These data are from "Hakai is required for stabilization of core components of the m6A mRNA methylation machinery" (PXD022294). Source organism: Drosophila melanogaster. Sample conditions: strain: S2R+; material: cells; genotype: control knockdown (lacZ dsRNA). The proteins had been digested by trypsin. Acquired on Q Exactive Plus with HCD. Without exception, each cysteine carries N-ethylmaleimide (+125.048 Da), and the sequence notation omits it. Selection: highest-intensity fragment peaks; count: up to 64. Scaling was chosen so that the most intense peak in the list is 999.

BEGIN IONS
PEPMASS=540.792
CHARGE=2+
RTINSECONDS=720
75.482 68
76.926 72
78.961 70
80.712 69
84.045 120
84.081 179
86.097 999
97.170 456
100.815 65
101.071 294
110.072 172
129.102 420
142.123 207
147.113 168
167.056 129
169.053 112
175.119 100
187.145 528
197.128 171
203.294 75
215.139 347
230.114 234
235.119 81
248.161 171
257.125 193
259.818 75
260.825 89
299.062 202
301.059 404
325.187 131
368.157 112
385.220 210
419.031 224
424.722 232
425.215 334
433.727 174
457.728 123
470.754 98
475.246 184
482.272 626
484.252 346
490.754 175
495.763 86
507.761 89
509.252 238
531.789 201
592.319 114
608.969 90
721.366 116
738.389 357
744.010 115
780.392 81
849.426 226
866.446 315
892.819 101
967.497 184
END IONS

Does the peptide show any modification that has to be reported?
Nope.

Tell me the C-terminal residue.
The residue is lysine (K).

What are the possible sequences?
ITQQQPHTK
Confidence: 99%

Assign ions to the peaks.
mz,ion
86.097,imm L/I
482.272,y4
187.145,a2
129.102,y1-H2O
738.389,y6
215.139,b2
484.252,y8++
425.215,y7-NH3++
866.446,y7
101.071,imm Q
230.114,internal-TQ
424.722,y7-H2O++
849.426,y7-NH3
385.220,y3
531.789,prec-H2O++
257.125,internal-QQ
967.497,y8
475.246,y8-H2O++
84.081,imm K-NH3
433.727,y7++
110.072,imm H
197.128,b2-H2O
248.161,y2
147.113,y1
325.187,b3-H2O
84.045,imm Q-NH3
721.366,y6-NH3
592.319,y5-H2O
235.119,internal-PH

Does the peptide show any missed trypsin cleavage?
Count: 0.